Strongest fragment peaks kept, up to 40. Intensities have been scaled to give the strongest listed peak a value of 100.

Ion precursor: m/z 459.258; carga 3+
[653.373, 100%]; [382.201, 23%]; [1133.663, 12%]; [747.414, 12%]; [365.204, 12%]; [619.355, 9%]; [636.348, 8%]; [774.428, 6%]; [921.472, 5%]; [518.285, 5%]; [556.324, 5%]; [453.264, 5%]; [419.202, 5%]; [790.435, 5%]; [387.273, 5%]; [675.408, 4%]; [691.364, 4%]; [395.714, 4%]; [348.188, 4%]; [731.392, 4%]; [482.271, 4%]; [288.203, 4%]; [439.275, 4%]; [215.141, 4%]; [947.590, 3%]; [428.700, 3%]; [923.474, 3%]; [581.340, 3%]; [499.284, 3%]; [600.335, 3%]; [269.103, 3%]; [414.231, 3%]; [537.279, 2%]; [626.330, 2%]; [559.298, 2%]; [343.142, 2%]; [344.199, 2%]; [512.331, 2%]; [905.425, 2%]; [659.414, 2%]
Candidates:
* EIVIMHPGPINR (good)
Elemental formula: C61H102N18O16S; Intensity explained: 46%; Bond coverage: 4 of 11; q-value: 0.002; Source protein: Aspartate carbamoyltransferase catalytic subunit (pyrB, A5FB79); Precursor neutral mass: 1374.752 Da; Residues whose order the peaks leave open: E1-I4, G8-R12
Ions assigned: 215.14 (a2); 344.20 (internal-VIM); 395.71 (y7++); 482.27 (y4-NH3); 556.32 (y5); 636.35 (y6-NH3); 653.37 (y6); 790.44 (y7); 921.47 (y8)

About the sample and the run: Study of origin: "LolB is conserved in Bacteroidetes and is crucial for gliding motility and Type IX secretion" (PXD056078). Sampled organism(s): Flavobacterium johnsoniae. The proteins were cleaved with trypsin. Mass spectrometer: timsTOF Pro.